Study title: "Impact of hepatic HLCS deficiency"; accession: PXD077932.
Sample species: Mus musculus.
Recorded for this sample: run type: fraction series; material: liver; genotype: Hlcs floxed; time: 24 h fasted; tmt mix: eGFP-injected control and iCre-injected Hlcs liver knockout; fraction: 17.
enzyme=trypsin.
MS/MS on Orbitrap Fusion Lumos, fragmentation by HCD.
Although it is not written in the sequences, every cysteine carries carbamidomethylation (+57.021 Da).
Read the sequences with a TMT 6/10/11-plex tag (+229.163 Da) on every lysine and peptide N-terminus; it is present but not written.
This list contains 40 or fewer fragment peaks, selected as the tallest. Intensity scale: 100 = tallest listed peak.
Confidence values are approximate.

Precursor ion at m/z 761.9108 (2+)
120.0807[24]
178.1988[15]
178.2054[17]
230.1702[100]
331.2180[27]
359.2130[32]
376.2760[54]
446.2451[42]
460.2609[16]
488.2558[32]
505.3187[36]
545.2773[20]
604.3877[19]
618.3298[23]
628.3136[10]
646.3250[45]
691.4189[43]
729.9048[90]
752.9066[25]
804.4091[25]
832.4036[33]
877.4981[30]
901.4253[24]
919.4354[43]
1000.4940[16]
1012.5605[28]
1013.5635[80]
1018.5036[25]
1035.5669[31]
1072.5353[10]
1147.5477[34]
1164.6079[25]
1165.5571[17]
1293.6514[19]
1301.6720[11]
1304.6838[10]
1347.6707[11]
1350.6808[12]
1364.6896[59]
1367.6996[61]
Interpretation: EEGTWSVEK 0.99
Modifications: only the fixed ones
Molecular formula: C62[13C]8H109N13[15N]2O22
Explained intensity: 60%
Cleavages seen: 8 of 8
Source protein: Selenium-binding protein 2 (Selenbp2, Q63836)
Protein positions: 281-289
Neutral mass: 1521.807 Da
Specificity: one end was not made by the enzyme
Order not fixed by the main ion series: none
Interpreted peaks: intact tag 230.1702, a1 331.2180, b1 359.2130, y1 376.2760, a2 460.2609, b2 488.2558, y2 505.3187, b3 545.2773, y3 604.3877, a4 618.3298, b4-H2O 628.3136, b4 646.3250, y4 691.4189, parent-H2O^2 752.9066, a5 804.4091, b5 832.4036, y5 877.4981, b6-H2O 901.4253, b6 919.4354, b7-H2O 1000.4940, b7 1018.5036, y7 1035.5669, b8 1147.5477, y8 1164.6079